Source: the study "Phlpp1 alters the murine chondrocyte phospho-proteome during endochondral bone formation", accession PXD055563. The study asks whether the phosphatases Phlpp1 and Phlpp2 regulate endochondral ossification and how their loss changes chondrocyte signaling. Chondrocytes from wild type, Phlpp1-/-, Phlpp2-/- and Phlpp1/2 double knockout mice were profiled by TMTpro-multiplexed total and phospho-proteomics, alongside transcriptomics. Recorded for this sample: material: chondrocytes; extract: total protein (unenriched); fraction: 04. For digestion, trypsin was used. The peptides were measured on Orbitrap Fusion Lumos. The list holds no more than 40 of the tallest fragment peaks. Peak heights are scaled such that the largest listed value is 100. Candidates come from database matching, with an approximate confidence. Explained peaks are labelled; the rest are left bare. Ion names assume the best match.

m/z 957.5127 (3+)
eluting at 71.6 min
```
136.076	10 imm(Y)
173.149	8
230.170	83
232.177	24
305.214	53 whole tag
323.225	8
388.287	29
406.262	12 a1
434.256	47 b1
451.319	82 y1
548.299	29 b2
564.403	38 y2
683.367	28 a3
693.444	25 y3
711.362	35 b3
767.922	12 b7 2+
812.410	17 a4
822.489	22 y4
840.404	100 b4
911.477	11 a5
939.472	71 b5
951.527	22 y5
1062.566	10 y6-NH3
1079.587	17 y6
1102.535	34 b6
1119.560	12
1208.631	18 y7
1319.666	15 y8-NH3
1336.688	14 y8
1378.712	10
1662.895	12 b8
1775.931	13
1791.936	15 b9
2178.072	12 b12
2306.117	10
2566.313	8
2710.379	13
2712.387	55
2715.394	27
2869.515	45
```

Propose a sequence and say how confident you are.
(tmtpro)-ENYEVYK(tmtpro)QEQEEELK(tmtpro) [0.99]

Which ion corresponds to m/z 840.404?
Peak m/z 840.404 -> b4: the first 4 residues (ENYE), charge 1+.

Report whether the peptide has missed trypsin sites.
1 altogether: after K7.